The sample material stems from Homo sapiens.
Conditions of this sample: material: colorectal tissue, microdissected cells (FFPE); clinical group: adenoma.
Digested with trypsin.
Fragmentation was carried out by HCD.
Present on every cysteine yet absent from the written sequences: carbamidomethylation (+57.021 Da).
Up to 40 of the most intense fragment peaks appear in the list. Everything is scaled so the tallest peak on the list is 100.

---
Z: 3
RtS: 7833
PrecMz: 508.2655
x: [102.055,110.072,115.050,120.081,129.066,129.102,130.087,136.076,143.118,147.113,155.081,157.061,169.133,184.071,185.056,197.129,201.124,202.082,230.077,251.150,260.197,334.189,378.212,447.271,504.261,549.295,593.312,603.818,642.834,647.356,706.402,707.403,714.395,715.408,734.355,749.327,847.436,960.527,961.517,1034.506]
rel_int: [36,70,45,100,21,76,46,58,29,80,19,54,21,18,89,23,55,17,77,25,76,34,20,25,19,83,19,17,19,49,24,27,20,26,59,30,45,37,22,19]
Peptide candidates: {"NN[Deamidated]PVHLITEEDLK": "65%", "N[Deamidated]NPVHLITEEDLK": "30%"}
Species: Homo sapiens | Precursor neutral mass: 1521.775 Da
Ion assignments, taking the likeliest candidate:
549.295 → y9^2
147.113 → y1
230.077 → b2
260.197 → y2
129.102 → y1-H2O
110.072 → immonium H
734.355 → y6
647.356 → y11^2
130.087 → y1-NH3
847.436 → y7
960.527 → y8
102.055 → immonium E
334.189 → int PVH
447.271 → int PVHL
251.150 → int HL
197.129 → int PV
169.133 → int PV-CO
504.261 → y4
202.082 → a2